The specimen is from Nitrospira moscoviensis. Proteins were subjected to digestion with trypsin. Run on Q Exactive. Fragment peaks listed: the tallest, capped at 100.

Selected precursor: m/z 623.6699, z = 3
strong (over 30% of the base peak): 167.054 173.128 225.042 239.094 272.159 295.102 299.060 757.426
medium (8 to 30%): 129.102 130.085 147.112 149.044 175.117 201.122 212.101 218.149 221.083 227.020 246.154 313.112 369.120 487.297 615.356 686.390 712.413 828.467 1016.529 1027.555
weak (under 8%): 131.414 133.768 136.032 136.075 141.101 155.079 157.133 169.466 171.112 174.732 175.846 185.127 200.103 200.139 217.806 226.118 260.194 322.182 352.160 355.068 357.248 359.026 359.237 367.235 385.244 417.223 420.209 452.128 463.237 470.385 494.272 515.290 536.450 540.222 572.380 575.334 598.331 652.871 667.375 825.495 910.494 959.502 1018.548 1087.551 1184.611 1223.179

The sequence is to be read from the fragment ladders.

Precursor (3+) at m/z 623.6699: neutral mass 1867.988 Da.

y ladder from the C-terminus, baseline water + proton = 19.018:
y1 175.117: +156.099 = R
y2 246.154: +71.037 = A
y3 359.237: +113.083 = L/I
y4 487.297: +128.060 = Q
y5 615.356: +128.059 = Q
y6 686.390: +71.034 = A
y7 757.426: +71.036 = A
y8 828.467: +71.041 = A
y9 959.502: +131.035 = M
y10 1016.529: +57.027 = G
y11 1087.551: +71.022 = A
y12 1184.611: +97.060 = P
The last y ion falls 684.38 short of MH+, which corresponds to residues left unassigned

b series, read from the N-terminus, beginning at a proton (1.007):
b2 201.122: +200.115 = a mass that would fit L/I + S, or T + V
b3 272.159: +71.037 = A
b4 385.244: +113.085 = L/I
b? 910.494: +525.250 = residues left unassigned

Between the cleavages of b 385.244 and y 1184.611, by the precursor mass: 300.15 = residues left unassigned

What the steps support is [200.115]AL[300.15]PAGMAAAQQLAR; they leave the rest open. I and L are not distinguished.

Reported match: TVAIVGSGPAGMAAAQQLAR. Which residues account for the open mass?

TV accounts for the 200.115 gap (calc. 200.116).
VGSG accounts for the 300.15 gap (calc. 300.143).
The whole peptide comes to 1867.994 Da, against 1867.988 measured.

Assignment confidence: near certain, 99%
Fragment annotation: 173.128 -> a2 | 175.117 -> y1 | 201.122 -> b2 | 226.118 -> internal-GPA | 246.154 -> y2 | 272.159 -> b3 | 357.248 -> a4 | 359.237 -> y3 | 367.235 -> b4-18 | 385.244 -> b4 | 487.297 -> y4 | 598.331 -> y5-17 | 615.356 -> y5 | 667.375 -> b8-18 | 686.390 -> y6 | 757.426 -> y7 | 828.467 -> y8 | 910.494 -> b11 | 959.502 -> y9 | 1016.529 -> y10 | 1087.551 -> y11 | 1184.611 -> y12